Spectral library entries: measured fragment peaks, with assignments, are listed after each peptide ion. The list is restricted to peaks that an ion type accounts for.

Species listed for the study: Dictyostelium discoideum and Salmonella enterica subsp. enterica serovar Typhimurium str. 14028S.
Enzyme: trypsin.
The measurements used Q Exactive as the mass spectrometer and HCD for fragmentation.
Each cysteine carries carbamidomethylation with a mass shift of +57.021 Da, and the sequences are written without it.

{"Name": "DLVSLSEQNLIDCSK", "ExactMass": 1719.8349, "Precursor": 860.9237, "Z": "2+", "data": [[129.102,4,"y1-H2O"],[130.086,3,"y1-NH3"],[147.112,5,"y1"],[169.096,1,"int(VS-H2O)"],[187.107,9,"int(VS)"],[199.071,1,"int(SE-H2O)"],[201.123,75,"a2"],[217.081,2,"int(SE)"],[228.133,2,"int(NL)"],[229.117,100,"b2"],[234.144,12,"y2"],[243.108,2,"int(QN)"],[288.154,3,"int(SLS)"],[300.190,3,"a3"],[310.176,3,"b3-H2O"],[328.186,27,"b3"],[341.218,2,"int(NLI)"],[345.140,3,"int(SEQ)"],[356.190,2,"int(QNL)"],[387.223,3,"a4"],[394.174,29,"y3"],[397.207,32,"b4-H2O"],[415.218,15,"b4"],[459.182,2,"int(SEQN)"],[480.236,1,"y8-H2O++"],[485.232,2,"int(EQNL)"],[491.190,2,"y4-H2O"],[492.173,2,"y4-NH3"],[509.200,56,"y4"],[510.290,8,"b5-H2O"],[528.298,1,"b5"],[597.323,2,"b6-H2O"],[615.329,2,"b6"],[622.284,29,"y5"],[688.818,1,"y12-NH3++"],[735.368,13,"y6"],[832.378,3,"y7-NH3"],[849.410,18,"y7"],[959.448,3,"y8-H2O"],[960.441,10,"y8-NH3"],[977.466,13,"y8"],[986.471,1,"b9"],[1088.495,4,"y9-H2O"],[1106.510,17,"y9"],[1175.535,4,"y10-H2O"],[1176.524,5,"y10-NH3"],[1193.542,58,"y10"],[1289.593,2,"y11-NH3"],[1306.625,14,"y11"],[1375.653,4,"y12-H2O"],[1376.628,4,"y12-NH3"],[1393.656,34,"y12"]]}
Confidence: confident

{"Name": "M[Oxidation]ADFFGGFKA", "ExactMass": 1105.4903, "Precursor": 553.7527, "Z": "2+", "data": [[120.081,100,"F immonium"],[155.081,17,"b2-CH4SO"],[191.084,63,"a2"],[201.121,11,"y2-NH3"],[218.149,58,"y2"],[219.079,35,"b2"],[276.169,10,"int(FK)"],[334.105,32,"b3"],[479.259,48,"y5"],[521.752,12,"prec-CH4SO++"],[626.325,41,"y6"],[678.283,11,"b7-CH4SO"],[773.393,14,"y7"],[888.415,35,"y8"],[959.449,10,"y9"]]}
Confidence: confident

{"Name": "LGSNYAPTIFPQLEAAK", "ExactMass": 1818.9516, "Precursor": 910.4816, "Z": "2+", "data": [[101.071,3,"Q immonium"],[120.081,5,"F immonium"],[129.102,6,"y1-H2O"],[136.075,16,"Y immonium"],[147.112,6,"y1"],[171.112,4,"b2"],[199.107,4,"int(PT)"],[201.123,5,"y2-NH3"],[202.082,6,"int(SN)"],[226.118,3,"int(PQ)"],[259.103,5,"int(GSN)"],[278.113,11,"int(NY)"],[289.186,3,"y3"],[294.179,3,"int(PTI-H2O)"],[312.189,4,"int(PTI)"],[339.201,5,"int(PQL)"],[349.150,6,"int(NYA)"],[354.175,6,"b4-H2O"],[372.186,5,"b4"],[418.226,4,"y4"],[422.166,5,"int(GSNY)"],[468.245,4,"int(PQLE)"],[518.223,3,"b5-NH3"],[531.312,4,"y5"],[535.247,11,"b5"],[578.288,5,"a6"],[588.279,5,"b6-H2O"],[589.254,11,"b6-NH3"],[606.287,9,"b6"],[610.316,4,"int(PQLEAA)"],[756.424,56,"y7"],[903.488,32,"y8"],[1117.613,5,"y10"],[1214.674,100,"y11"],[1285.716,21,"y12"]]}
Confidence: confident

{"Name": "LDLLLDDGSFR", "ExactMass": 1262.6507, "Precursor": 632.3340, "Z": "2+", "data": [[120.080,67,"F immonium"],[158.091,5,"y1-NH3"],[175.119,33,"y1"],[199.180,25,"int(LL-CO)"],[201.122,100,"a2"],[207.112,4,"int(SF-CO)"],[227.174,14,"int(LL)"],[229.117,66,"b2"],[235.107,3,"int(SF)"],[314.207,4,"a3"],[342.200,57,"b3"],[344.144,11,"int(LDD)"],[427.289,3,"a4"],[455.282,15,"b4"],[466.238,46,"y4"],[581.265,38,"y5"],[696.291,56,"y6"],[809.374,100,"y7"],[922.456,44,"y8"]]}
Confidence: confident

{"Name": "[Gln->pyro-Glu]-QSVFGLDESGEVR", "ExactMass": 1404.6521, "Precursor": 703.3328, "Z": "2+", "data": [[101.071,1,"Q immonium"],[102.055,1,"E immonium"],[120.081,100,"F immonium"],[171.075,1,"a2"],[175.118,11,"y1"],[201.123,1,"int(LD-CO)"],[205.096,7,"int(FG)"],[229.116,2,"int(LD)"],[245.076,2,"int(DE)"],[257.161,2,"y2-NH3"],[270.144,4,"a3"],[274.187,18,"y2"],[280.128,5,"b3-H2O"],[286.137,2,"int(GLD)"],[298.138,11,"b3"],[304.163,1,"int(VFG)"],[318.180,2,"int(FGL)"],[417.212,9,"a4"],[433.205,6,"int(FGLD)"],[445.207,25,"b4"],[460.251,10,"y4"],[474.231,6,"a5"],[484.215,7,"b5-H2O"],[502.228,36,"b5"],[547.282,27,"y5"],[554.764,2,"y10++"],[658.310,6,"y6-H2O"],[676.324,27,"y6"],[791.350,86,"y7"],[904.433,19,"y8"],[943.445,2,"y9-H2O"],[944.426,1,"y9-NH3"],[961.455,61,"y9"],[1108.517,8,"y10"]]}
Confidence: confident

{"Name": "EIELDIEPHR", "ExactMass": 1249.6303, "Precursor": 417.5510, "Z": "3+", "data": [[102.055,28,"a1"],[110.071,9,"H immonium"],[158.091,1,"y1-NH3"],[175.118,32,"y1"],[201.123,43,"int(LD-CO)"],[205.118,14,"y3++"],[207.122,3,"int(PH-CO)"],[215.138,62,"a2"],[225.122,22,"b2-H2O"],[229.118,18,"int(LD)"],[235.116,4,"int(PH)"],[243.133,14,"b2"],[260.634,16,"y4-H2O++"],[269.638,1,"y4++"],[295.150,1,"y2-NH3"],[312.178,9,"y2"],[326.179,4,"y5++"],[340.149,14,"int(ELD-H2O)"],[342.201,1,"int(LDI)"],[354.163,5,"b3-H2O"],[358.160,9,"int(ELD)"],[383.695,9,"y6++"],[391.218,3,"y3-H2O"],[392.202,4,"y3-NH3"],[409.229,100,"y3"],[440.235,4,"y7++"],[471.240,2,"int(IELD)"],[495.754,5,"y8-H2O++"],[520.261,11,"y4-H2O"],[538.271,37,"y4"],[600.281,2,"b5"],[651.355,19,"y5"],[766.381,27,"y6"]]}
Confidence: confident